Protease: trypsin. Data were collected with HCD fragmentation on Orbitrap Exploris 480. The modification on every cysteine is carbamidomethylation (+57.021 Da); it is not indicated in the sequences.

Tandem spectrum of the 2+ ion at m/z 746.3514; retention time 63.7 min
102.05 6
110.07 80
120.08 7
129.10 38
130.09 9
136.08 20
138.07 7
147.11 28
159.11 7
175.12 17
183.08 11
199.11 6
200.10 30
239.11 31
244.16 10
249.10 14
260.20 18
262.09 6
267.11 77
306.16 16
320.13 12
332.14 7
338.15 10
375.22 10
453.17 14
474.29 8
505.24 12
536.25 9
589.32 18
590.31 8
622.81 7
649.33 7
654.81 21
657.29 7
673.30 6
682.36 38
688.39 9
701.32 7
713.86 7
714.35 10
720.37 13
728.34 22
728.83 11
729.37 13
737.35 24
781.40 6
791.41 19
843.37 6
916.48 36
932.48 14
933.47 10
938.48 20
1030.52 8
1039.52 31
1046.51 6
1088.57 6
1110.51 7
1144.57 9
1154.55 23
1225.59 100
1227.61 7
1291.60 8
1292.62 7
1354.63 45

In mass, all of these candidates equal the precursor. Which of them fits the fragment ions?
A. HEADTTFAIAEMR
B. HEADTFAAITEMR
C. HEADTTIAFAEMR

Best fit: B
Matching b and y ions: 10 for A, 14 for B and 10 for C.

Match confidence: 99%
Assigned peaks: 102.05 is imm. E; 110.07 is imm. H; 120.08 is imm. F; 175.12 is y(1); 239.11 is a(2); 249.10 is b(2)-H2O; 267.11 is b(2); 306.16 is y(2); 320.13 is b(3)-H2O; 338.15 is b(3); 453.17 is b(4); 536.25 is y(4); 649.33 is y(5); 720.37 is y(6); 737.35 is precursor-H2O^2; 791.41 is y(7); 938.48 is y(8); 1039.52 is y(9); 1154.55 is y(10); 1225.59 is y(11); 1354.63 is y(12)
Probable second peptide in the scan: AQM(ox)NNPMVDVDLK [z=2] - 147.11 is y(1); 200.10 is b(2); 260.20 is y(2); 375.22 is y(3); 474.29 is y(4); 589.32 is y(5); 688.39 is y(6); 916.48 is y(8); 1030.52 is y(9); 1291.60 is y(11)